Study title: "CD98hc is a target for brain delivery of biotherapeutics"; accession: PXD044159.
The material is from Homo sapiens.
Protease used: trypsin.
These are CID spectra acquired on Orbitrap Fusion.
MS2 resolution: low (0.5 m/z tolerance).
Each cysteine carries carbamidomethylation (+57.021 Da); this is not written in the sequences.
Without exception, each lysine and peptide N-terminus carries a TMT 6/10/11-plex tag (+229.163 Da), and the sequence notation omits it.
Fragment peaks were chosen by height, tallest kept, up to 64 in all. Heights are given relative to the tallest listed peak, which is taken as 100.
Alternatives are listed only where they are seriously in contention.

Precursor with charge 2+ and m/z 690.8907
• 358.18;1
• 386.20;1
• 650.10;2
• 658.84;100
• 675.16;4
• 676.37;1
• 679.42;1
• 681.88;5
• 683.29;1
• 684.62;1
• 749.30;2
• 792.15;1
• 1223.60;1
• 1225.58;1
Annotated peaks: y(4)-NH3 = 675.16, prec-H2O^2+ = 681.88
Candidates, best first:
  GVM(+15.99)VGMGQK - tentative, 60%
  none of these - tentative, 40%
Neutral mass: 1379.767 Da